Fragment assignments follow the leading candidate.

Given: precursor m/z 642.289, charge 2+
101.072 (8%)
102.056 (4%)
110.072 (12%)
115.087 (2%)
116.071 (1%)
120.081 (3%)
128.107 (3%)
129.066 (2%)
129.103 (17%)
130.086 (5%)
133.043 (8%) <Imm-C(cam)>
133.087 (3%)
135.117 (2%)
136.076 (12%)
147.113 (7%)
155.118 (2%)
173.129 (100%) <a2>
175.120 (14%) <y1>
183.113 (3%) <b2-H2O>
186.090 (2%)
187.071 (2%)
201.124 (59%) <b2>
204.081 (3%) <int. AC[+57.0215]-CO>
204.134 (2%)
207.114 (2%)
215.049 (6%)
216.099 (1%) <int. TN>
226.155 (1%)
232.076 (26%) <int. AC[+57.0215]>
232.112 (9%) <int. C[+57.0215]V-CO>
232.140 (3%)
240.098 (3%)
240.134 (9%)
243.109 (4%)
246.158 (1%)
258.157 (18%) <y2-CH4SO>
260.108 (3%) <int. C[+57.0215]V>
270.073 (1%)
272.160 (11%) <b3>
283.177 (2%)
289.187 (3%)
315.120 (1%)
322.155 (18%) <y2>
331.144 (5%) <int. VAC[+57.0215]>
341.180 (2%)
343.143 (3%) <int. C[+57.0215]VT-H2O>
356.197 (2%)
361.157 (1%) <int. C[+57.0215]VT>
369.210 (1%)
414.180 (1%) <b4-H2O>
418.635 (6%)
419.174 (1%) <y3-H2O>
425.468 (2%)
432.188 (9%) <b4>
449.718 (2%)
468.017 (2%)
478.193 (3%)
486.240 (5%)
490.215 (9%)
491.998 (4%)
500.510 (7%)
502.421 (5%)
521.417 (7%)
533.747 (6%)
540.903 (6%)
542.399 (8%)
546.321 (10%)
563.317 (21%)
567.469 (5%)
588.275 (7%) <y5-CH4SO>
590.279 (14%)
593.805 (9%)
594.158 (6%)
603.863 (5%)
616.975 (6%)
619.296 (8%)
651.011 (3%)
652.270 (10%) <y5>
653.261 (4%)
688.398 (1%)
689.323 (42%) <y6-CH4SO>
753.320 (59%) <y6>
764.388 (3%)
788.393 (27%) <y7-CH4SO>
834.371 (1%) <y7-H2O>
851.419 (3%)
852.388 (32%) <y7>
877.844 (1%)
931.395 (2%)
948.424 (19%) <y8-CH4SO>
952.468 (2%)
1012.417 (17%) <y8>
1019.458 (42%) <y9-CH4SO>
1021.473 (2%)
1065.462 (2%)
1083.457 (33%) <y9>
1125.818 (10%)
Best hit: TVAC[+57.0215]VTTNDM[+15.9949]R
Est. probability: 0.99
PTMs: carbamidomethylation on C4 and oxidation on M10
Molecular formula: C49H86N16O20S2
Intensity explained: 65%
Cleavages seen: 7 of 10
From protein: Vesicle-associated membrane protein, putative (Tb05.6E7.260, Q57UB0)
Position in protein: 66-76
Precursor neutral mass: 1282.563 Da
Stretches of unproven order: T1-V2, T7-D9

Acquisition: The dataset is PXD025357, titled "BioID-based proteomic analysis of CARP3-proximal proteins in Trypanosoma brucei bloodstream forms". The biological material was derived from Trypanosoma brucei. Conditions of this sample: material: cells; time: bloodstream form. The proteins underwent trypsin digestion. Instrument = Q Exactive. Multiply charged fragments may be listed at their singly charged m/z, since the data were charge-deconvoluted.